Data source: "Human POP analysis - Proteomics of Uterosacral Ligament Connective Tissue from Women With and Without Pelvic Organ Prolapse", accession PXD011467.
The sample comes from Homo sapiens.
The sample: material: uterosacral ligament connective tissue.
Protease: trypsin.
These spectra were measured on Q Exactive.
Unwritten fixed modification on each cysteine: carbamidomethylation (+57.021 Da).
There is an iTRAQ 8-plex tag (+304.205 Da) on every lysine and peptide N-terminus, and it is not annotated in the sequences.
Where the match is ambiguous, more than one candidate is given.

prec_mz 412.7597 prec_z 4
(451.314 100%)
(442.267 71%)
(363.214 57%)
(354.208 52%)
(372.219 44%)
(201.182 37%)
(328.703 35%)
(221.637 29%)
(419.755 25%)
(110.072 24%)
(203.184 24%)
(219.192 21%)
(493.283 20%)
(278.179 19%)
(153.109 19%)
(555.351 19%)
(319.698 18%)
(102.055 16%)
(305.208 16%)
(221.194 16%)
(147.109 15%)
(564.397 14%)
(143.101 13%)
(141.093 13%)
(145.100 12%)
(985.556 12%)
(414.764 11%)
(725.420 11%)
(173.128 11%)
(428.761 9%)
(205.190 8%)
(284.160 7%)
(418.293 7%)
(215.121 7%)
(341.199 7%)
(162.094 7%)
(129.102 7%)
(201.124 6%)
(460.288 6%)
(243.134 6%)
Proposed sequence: HITSLEVIK
Assignment confidence: secure, 99%
Runners-up: n/a
Precursor mass error: -5.1 ppm | Order not fixed by the main ion series: none
Peak identities:
102.06  E immonium
110.07  H immonium
173.13  internal SL-CO
201.12  internal SL
221.64  b1^2
243.13  internal LE
278.18  b2^2
305.21  tag ion
319.70  b3-H2O^2
328.70  b3^2
363.21  b4-H2O^2
372.22  b4^2
419.76  b5-H2O^2
428.76  b5^2
442.27  b1
451.31  y1
493.28  b6^2
555.35  b2
564.40  y2
725.42  b4-H2O
985.56  b6